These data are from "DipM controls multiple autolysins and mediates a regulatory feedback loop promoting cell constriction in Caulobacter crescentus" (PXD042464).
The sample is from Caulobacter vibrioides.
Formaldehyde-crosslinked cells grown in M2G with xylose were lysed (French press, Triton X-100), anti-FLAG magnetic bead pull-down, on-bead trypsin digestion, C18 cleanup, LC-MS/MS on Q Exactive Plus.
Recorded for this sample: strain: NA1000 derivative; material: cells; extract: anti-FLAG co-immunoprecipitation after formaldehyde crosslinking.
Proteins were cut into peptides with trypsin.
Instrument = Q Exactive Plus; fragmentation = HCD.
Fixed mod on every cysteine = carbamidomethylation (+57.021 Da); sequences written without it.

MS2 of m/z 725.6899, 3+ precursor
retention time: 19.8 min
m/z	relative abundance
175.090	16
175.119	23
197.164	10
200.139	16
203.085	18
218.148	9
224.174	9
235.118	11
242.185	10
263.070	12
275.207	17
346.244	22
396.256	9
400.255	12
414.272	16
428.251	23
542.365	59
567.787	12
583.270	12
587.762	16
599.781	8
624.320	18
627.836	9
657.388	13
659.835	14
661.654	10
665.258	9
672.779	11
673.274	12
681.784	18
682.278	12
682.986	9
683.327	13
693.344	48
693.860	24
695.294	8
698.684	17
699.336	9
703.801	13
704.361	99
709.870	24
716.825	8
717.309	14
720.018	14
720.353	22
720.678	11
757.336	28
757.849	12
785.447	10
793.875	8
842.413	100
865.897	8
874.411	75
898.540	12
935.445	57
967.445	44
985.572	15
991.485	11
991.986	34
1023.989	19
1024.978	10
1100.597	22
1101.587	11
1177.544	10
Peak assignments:
  842.41 y15-CH4SO^2
  704.36 precursor-CH4SO^3
  874.41 y15^2
  935.45 y17-CH4SO^2
  967.45 y17^2
  991.99 b18-H2O^2
  757.34 y6
  709.87 b13^2
  175.12 y1
  428.25 b4
  720.35 precursor-NH3^3 M+1
  1023.99 y18^2
  720.02 precursor-NH3^3
  400.26 a4
  567.79 y10-CH4SO^2
  242.19 b2
  224.17 b2-H2O
  599.78 y10^2
  865.90 y15-NH3^2
Peptide call: KLGEPHSIDRLGDASYNM[+15.9949]R (prob. 90%)
Precursor mass error: -2.7 ppm | Matched intensity: 49% | Bond coverage: 6 of 18 | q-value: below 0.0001 | Source protein: Soluble lytic murein transglycosylase SdpA (sdpA, A0A0H3C7P1) | Location: 569-587 | Taxon: Caulobacter vibrioides | Measured neutral mass: 2174.048 Da | Residues the ladder does not order: G3-E4, P5-D9, R10-D13, A14-M18
Apparently also in the isolation window: MAM[+15.9949]DSLQDPVAKK (2+, m/z 725.36): b2 203.09, y2 275.21, y3 346.24, y5 542.37, y6 657.39, b6 665.26, y7 785.45, y8 898.54, y9 985.57, y10 1100.60